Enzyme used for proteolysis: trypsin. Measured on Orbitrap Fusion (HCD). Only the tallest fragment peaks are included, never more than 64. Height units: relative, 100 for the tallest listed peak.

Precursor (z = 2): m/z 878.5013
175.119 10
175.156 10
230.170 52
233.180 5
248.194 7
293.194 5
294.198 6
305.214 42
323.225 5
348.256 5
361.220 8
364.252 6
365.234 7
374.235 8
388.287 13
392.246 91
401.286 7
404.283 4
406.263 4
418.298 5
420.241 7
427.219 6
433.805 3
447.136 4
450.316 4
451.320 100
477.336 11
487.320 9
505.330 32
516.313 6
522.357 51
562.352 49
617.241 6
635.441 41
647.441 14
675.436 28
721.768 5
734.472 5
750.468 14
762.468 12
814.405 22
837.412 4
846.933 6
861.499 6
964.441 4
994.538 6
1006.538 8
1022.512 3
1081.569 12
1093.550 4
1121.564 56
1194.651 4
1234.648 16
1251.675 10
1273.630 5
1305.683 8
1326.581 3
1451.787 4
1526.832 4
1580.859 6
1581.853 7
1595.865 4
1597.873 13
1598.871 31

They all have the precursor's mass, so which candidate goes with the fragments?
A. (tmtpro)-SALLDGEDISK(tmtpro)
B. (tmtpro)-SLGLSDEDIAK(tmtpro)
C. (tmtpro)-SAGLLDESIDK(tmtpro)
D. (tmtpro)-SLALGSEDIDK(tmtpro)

The answer is B, (tmtpro)-SLGLSDEDIAK(tmtpro). Matching b and y ions: 4 for A, 17 for B, 4 for C and 5 for D.

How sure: high
Peak labels:
cleaved tag 305.21
a1 364.25
b1 392.25
internal SDED 447.14
y1 451.32
a2 477.34
b2-H2O 487.32
b2 505.33
y2 522.36
b3 562.35
y3 635.44
a4 647.44
b4 675.44
a5 734.47
y4 750.47
b5 762.47
y5-H2O 861.50
y6 994.54
b7 1006.54
y7 1081.57
b8 1121.56
y8 1194.65
b9 1234.65
y9 1251.68
b10 1305.68